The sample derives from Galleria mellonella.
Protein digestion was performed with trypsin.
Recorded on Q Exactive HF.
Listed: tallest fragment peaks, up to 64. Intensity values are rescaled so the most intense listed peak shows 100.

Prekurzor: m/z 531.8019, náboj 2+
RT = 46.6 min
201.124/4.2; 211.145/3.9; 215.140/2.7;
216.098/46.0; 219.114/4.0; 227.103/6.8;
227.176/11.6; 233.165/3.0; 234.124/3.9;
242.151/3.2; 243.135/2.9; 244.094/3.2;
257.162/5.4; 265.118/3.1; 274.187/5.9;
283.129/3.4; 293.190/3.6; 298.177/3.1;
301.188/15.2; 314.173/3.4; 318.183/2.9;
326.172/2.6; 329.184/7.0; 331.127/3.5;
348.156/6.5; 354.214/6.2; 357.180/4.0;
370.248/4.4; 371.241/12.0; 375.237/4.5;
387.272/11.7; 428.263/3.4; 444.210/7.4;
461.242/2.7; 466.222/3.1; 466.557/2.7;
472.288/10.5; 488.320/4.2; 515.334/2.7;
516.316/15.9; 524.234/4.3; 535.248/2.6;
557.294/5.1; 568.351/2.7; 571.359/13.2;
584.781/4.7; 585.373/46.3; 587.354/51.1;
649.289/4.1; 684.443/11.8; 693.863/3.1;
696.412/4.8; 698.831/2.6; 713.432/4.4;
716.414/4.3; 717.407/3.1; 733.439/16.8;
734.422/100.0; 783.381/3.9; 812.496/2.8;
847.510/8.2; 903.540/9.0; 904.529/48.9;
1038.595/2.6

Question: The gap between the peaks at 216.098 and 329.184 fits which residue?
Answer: The two peaks differ by 113.086; this matches leucine or isoleucine (L/I), residue mass 113.084.

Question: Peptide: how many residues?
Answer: The peptide is 10 residues long.

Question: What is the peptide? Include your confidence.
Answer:
#1 SAGLFAQ(deam)LVR (0.99)

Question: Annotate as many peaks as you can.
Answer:
  274.187 y2
  387.272 y3
  516.316 y4
  587.354 y5
  734.422 y6
  847.510 y7
  904.529 y8
  216.098 b3
  329.184 b4
  257.162 y2-NH3
  370.248 y3-NH3
  301.188 a4
  215.140 internal-Q(deam)L-CO
  219.114 internal-FA
  242.151 internal-AGL
  243.135 internal-Q(deam)L
  314.173 internal-AQ(deam)L
  318.183 internal-GLF
  348.156 internal-FAQ(deam)
  461.242 internal-LFAQ(deam)

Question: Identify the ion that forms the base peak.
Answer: The ion observed at m/z 734.422 is y6. It represents the last 6 residues (FAQLVR), charge 1+.

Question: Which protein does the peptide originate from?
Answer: Apolipophorin isoform X1 (LOC113521068, A0A6J1X726), residues 315 to 324.

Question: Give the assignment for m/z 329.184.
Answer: m/z 329.184 is due to b4, that is, the first 4 residues (SAGL), charge 1+.

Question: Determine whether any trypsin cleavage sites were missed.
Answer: None present.